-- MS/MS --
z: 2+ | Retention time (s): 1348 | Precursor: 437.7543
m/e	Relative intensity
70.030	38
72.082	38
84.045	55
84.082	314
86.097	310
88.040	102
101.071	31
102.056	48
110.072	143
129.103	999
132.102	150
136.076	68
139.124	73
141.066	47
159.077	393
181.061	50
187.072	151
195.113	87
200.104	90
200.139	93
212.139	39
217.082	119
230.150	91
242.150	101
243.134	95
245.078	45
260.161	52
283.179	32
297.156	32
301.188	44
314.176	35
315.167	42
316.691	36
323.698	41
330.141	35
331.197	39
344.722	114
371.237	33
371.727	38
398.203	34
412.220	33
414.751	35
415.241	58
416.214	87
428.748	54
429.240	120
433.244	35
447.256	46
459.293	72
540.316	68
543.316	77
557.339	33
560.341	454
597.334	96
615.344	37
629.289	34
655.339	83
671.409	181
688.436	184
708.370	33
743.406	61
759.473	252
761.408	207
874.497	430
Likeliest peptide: DAKTKAQL
Estimated probability: 99%
Close rivals: none
Share of listed intensity explained: 64%
Backbone bonds with an ion: 7 of 7
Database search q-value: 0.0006
Protein: RNA-binding protein 25 (RBM25, P49756)
Position in protein: 162-169
Order not fixed by the main ion series: none
Peaks accounted for: Imm-Q-NH3 at 84.05, Imm-K-NH3 at 84.08, Imm-L/I at 86.10, a(1)+ at 88.04, Imm-Q at 101.07, y(1)+ at 132.10, a(2)+ at 159.08, b(2)+ at 187.07, internal-AQ at 200.10, internal-AK at 200.14, y(4)++ at 230.15, y(2)-H2O+ at 242.15, y(2)-NH3+ at 243.13, y(2)+ at 260.16, internal-AKT-H2O at 283.18, b(3)-H2O+ at 297.16, internal-AKT at 301.19, b(3)+ at 315.17, y(3)+ at 331.20, y(6)++ at 344.72, y(7)-H2O++ at 371.24, y(7)-NH3++ at 371.73, b(4)-H2O+ at 398.20, b(4)+ at 416.21, precursor-H2O++ at 428.75, precursor-NH3++ at 429.24, y(4)+ at 459.29, y(5)-NH3+ at 543.32, y(5)+ at 560.34, b(6)-H2O+ at 597.33, b(6)+ at 615.34, y(6)-NH3+ at 671.41, y(6)+ at 688.44, b(7)+ at 743.41, y(7)+ at 759.47, precursor+ at 874.50

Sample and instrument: Biological source: Homo sapiens. Experimental condition: extract: MHC class I immunoprecipitated peptides. Enzyme field: none; sample not digested. The instrument was orbitrap.